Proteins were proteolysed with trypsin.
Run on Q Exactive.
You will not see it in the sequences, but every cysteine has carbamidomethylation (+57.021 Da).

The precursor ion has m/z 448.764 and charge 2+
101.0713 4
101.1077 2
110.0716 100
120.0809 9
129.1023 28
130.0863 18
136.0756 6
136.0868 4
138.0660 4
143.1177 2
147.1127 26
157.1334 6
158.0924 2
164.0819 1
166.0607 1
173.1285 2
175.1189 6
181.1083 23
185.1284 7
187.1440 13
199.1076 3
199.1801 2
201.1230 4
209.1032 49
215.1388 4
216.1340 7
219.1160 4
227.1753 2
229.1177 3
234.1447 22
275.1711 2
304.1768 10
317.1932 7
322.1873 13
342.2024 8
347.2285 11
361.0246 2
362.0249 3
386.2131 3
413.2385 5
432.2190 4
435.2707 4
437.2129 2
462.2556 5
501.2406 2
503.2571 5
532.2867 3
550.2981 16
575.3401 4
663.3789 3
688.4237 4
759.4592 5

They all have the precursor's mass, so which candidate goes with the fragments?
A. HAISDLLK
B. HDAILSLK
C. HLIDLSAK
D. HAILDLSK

Answer: D (HAILDLSK).

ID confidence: almost certain
Marked peaks: 101.1077: imm K; 110.0716: imm H; 129.1023: y1-H2O; 130.0863: y1-NH3; 147.1127: y1; 157.1334: int(AI-CO); 173.1285: int(LS-CO); 181.1083: a2; 185.1284: int(AI); 199.1801: int(IL-CO); 201.1230: int(LS); 209.1032: b2; 216.1340: y2-H2O; 227.1753: int(IL); 229.1177: int(LD); 234.1447: y2; 304.1768: b3-H2O; 322.1873: b3; 342.2024: int(ILD); 347.2285: y3; 413.2385: int(AILD); 435.2707: b4; 462.2556: y4; 532.2867: b5-H2O; 550.2981: b5; 575.3401: y5; 663.3789: b6; 688.4237: y6; 759.4592: y7